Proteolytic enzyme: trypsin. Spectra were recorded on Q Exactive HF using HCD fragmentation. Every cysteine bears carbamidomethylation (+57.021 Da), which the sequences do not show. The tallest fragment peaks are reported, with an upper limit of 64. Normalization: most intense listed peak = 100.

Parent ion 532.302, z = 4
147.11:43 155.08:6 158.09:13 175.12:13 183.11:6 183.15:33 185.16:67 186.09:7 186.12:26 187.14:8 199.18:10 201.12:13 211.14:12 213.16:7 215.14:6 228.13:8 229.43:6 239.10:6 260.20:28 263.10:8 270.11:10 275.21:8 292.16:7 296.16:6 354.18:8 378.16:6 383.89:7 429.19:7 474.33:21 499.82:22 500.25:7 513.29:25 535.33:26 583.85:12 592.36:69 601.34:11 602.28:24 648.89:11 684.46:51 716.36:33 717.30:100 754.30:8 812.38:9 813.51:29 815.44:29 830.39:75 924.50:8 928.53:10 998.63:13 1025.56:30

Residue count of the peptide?
20 residues long.

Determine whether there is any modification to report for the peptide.
Nope.

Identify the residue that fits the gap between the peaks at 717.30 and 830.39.
A residue mass of 113.08, that of leucine or isoleucine (L/I), matches the observed gap of 113.09.

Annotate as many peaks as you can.
147.11 y1 +K, 260.20 y2 +L, 187.14 y3^2 +L, 474.33 y4 +T, 684.46 y6 +PI, 813.51 y7 +E, 998.63 y9 +GK, 499.82 y9^2, 535.33 y10^2 +A, 592.36 y11^2 +N, 648.89 y12^2 +I, 186.12 b2 +KG, 602.28 b6, 717.30 b7 +D, 830.39 b8 +L, 583.85 y11-NH3^2, 812.38 b8-H2O, 158.09 int(NA-CO), 183.15 int(PI-CO), 186.09 int(NA), 211.14 int(PI), 215.14 int(IT), 228.13 int(IN)

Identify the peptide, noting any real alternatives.
KGTEDADLINAGKEPITLLK
Certainty: highly likely, 90%
Competing matches: n/a

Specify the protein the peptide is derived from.
Probable succinyl-CoA:3-ketoacid coenzyme A transferase, mitochondrial (C05C10.3, Q09450), residues 354 to 373.